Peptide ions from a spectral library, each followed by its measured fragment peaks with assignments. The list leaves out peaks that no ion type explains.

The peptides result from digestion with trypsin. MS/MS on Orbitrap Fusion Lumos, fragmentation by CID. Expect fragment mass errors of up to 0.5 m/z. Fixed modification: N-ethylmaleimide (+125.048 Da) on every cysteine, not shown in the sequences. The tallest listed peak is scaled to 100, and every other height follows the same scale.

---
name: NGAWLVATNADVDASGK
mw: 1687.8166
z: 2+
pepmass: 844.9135
mzs: [477.16,524.94,541.96,558.08,575.98,624.17,641.13,691.11,762.00,795.26,835.73,876.06,977.12,998.46,1048.28,1049.26,1147.40,1212.28,1260.62,1446.67,1542.56]
intensities: [20.6,21.3,19.0,14.3,12.6,25.1,26.0,26.7,20.9,18.5,30.8,22.6,42.0,20.7,100.0,9.9,60.4,10.0,46.7,12.6,11.1]
ion: ["y5","b5-17 or y11^2","b5","y6-18","y6","b6-17","b6","y7","y8","b8-18","prec-18^2","y9","y10","b10","y11","y11 M+1","y12","b12","y13","y14","b16"]
Conf.: 99%

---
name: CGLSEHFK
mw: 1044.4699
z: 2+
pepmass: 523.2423
mzs: [258.13,286.03,294.20,371.15,399.11,413.12,431.12,468.13,485.91,514.10,560.03,629.10,647.07,724.22,752.18,760.21,899.13]
intensities: [8.2,56.5,37.8,30.0,21.5,11.4,33.1,7.1,8.9,46.1,20.2,12.1,100.0,12.7,56.5,18.6,32.2]
ion: ["a2","b2","y2","a3","b3","y3-18","y3","b4-18","b4","prec-18^2","y4","y5-18","y5","a6","b6","y6","b7"]
Conf.: 99%

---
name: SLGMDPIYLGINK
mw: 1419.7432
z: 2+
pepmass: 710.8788
mzs: [258.06,261.15,361.07,374.14,389.01,431.23,459.18,486.05,504.09,516.62,544.10,610.58,667.41,696.07,820.32,877.26,917.42,972.36,990.25,1032.47,1047.45,1142.51,1160.43,1163.45,1220.58]
intensities: [9.3,6.1,3.0,2.9,7.2,23.6,4.8,4.6,33.6,4.7,16.2,31.5,2.1,2.6,3.6,12.0,100.0,4.6,16.2,53.6,2.1,2.7,11.8,7.7,48.3]
ion: ["b3","y2","a4","y3","b4","y4","y8^2","b5-18","b5","y9^2","y5","y11^2","y12^2","b7-18","y7","b8","y8","b9-18","b9","y9","b10","b11-18","b11","y10","y11"]
Conf.: 99%

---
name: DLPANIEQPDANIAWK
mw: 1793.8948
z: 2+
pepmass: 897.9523
mzs: [404.13,494.01,624.19,753.09,775.20,783.67,817.21,864.07,914.38,1042.26,1171.44,1267.49,1284.54,1391.81,1398.49,1462.59,1648.55]
intensities: [2.9,4.2,7.8,7.7,10.8,100.0,4.5,12.2,46.6,13.4,35.5,4.5,3.0,8.9,4.3,4.6,3.9]
ion: ["y3","b5-17","b6","b7","y14-18^2 or y14-17^2","y14^2","y7","b8-17","y8","y9","y10","y11-17","y11","b13","y12","b14","b15"]
Conf.: 99%

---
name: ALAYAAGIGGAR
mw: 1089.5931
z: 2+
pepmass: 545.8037
mzs: [185.18,256.07,303.17,360.11,391.17,418.17,419.17,453.65,462.07,473.18,474.30,490.14,510.21,530.16,533.21,536.64,561.08,562.11,601.14,618.04,619.11,672.17,703.23,731.19,770.19,788.18,835.21,906.22,916.42]
intensities: [9.7,16.4,32.3,100.0,19.3,4.6,21.7,35.2,10.4,22.4,4.2,49.2,3.8,83.8,12.9,47.9,58.3,4.5,66.8,23.4,7.5,56.5,6.2,78.6,4.6,41.0,46.9,40.2,10.7]
ion: ["b2","b3","y3","y4","a4","y9^2","b4","y10^2","a5","y5","y5 M+1","b5","y11^2","y6","a6","prec-18^2","b6","b6 M+1","y7","b7","b7 M+1","y8","a8","b8","b9-18","b9","y9","y10","b11"]
Conf.: 99%